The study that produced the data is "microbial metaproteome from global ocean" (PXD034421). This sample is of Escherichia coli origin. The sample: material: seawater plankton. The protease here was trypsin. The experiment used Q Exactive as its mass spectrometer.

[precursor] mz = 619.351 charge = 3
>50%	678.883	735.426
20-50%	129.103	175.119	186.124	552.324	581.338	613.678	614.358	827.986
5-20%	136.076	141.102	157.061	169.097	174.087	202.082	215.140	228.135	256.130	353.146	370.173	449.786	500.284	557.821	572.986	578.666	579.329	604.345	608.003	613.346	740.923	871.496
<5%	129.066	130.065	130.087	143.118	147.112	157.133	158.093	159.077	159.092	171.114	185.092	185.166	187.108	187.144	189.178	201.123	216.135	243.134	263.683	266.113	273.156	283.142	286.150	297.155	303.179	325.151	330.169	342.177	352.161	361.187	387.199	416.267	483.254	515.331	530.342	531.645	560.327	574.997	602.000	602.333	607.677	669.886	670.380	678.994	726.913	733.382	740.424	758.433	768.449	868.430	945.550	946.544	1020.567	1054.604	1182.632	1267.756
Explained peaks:
y1 +R: 175.119
y2 +Q: 303.179
y3 +I: 416.267
y4 +V: 515.331
y7^2 +LNR: 449.786
y9^2 +SE: 557.821
y10^2 +I: 614.358
y11^2 +E: 678.883
y12^2 +I: 735.426
y13^2 +K[Carbamidomethyl]: 827.986
y13^3: 552.324
y14^2 +S: 871.496
y14^3: 581.338
b2 +NS: 202.082
b3 +K[Carbamidomethyl]: 387.199
b4 +I: 500.284
y1-NH3: 158.093
y2-NH3: 286.150
y6-NH3: 768.449
y11-H2O^2: 669.886
y11-NH3^2: 670.380
y12-NH3^2: 726.913
b3-NH3: 370.173
b4-NH3: 483.254
a2: 174.087
p-H2O^3: 613.346
p-NH3^3: 613.678
internal IS: 201.123
internal IE-CO: 215.140
internal LN: 228.135
internal IE: 243.134
internal SK[Carbamidomethyl]: 273.156
internal EIS: 330.169
Proposed sequence: NSK[Carbamidomethyl]IEISELNRVIQR
Confidence in the match: 0.90
Other contenders: nothing close
Elemental formula: C78H138N26O26; Backbone bonds with an ion: 11 of 14; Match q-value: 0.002; Source protein: Keratin, type II cytoskeletal 1 (KRT1, P04264); Observed mass: 1855.031 Da; Order not shown by the fragments: S7-E8, L9-R11